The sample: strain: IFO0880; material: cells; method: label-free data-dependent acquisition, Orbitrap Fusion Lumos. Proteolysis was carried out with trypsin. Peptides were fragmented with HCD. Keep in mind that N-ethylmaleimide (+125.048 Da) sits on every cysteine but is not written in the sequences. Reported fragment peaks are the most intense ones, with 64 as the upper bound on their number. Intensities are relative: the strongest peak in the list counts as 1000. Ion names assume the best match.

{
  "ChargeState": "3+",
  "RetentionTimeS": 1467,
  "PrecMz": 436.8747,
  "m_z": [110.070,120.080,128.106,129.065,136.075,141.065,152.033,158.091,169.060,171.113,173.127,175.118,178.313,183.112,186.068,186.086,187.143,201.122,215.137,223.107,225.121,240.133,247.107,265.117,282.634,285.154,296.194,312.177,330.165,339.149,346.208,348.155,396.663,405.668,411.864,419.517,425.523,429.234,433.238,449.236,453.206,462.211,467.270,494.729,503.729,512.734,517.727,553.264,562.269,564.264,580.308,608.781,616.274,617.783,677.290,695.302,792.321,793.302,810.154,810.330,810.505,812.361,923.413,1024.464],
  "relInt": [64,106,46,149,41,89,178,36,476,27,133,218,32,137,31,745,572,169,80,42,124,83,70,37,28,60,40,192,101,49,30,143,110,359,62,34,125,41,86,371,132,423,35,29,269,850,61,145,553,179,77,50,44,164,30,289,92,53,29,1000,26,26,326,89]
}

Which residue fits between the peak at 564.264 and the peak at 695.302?
A gap of 131.038 fits methionine (M), residue mass 131.040.

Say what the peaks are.
imm H = 110.070 | a2 = 158.091 | b2-NH3 = 169.060 | internal-VT-CO = 173.127 | y1 = 175.118 | internal-VT-H2O = 183.112 | b2 = 186.086 | internal-TI-CO = 187.143 | internal-VT = 201.122 | internal-TI = 215.137 | y3++ = 225.121 | y4++ = 282.634 | b3 = 285.154 | y2 = 312.177 | internal-TID = 330.165 | y5-H2O++ = 339.149 | y5++ = 348.155 | y6-H2O++ = 396.663 | y6++ = 405.668 | internal-VTID = 429.234 | y3 = 449.236 | y7-H2O++ = 453.206 | y7++ = 462.211 | y8-H2O++ = 503.729 | y8++ = 512.734 | y9-H2O++ = 553.264 | y9++ = 562.269 | y4 = 564.264 | y10-NH3++ = 617.783 | y5-H2O = 677.290 | y5 = 695.302 | y6-H2O = 792.321 | y6-NH3 = 793.302 | y6 = 810.330 | y7 = 923.413 | y8 = 1024.464

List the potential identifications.
GQVTIDMDHHR
Match probability: 99%

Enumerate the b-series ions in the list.
b2 and b3.

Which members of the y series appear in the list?
y1, y2, y3, y4, y5, y6, y7, y8 and y9.

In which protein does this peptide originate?
Eukaryotic translation initiation factor 3 subunit F (RHTO0S_02e01442g, A0A061AGY6, Rhodotorula toruloides), residues 78 to 88 (not unique: other genes encoding it, 2).